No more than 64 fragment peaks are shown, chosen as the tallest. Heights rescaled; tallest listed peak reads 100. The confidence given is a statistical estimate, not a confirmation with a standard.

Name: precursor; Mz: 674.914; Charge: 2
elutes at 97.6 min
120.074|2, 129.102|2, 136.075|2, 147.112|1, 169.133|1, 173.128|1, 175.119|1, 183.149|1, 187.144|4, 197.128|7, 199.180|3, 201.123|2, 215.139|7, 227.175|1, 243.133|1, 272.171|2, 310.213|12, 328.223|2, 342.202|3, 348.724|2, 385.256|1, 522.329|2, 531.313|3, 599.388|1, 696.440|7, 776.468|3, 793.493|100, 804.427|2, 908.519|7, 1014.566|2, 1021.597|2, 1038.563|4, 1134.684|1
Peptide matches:
* LTLIDPPTLLPR: 0.99
Mods: none
Molecular formula: C63H109N15O17
Calculated mass: 1347.8126 Da
Share of listed intensity explained: 87%
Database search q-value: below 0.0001
Fragment matches: [(175.119, "y1"), (187.144, "a2"), (197.128, "b2-H2O"), (199.180, "internal LI-CO"), (215.139, "b2"), (227.175, "internal LI"), (272.171, "y2"), (310.213, "b3-H2O"), (328.223, "b3"), (342.202, "internal LID"), (348.724, "y6++"), (385.256, "y3"), (522.329, "internal PPTLL"), (599.388, "y5"), (696.440, "y6"), (776.468, "y7-NH3"), (793.493, "y7"), (908.519, "y8"), (1021.597, "y9"), (1134.684, "y10")]

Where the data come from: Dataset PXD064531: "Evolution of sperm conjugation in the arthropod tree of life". Sample details: organism: Cuerna striata; material: spermatostyles (pooled from several males); extract: SDS-PAGE gel slice, in-gel tryptic digest; fraction: gel slice 2. The protein sample was treated with trypsin for digestion. The instrument was Orbitrap Fusion Lumos.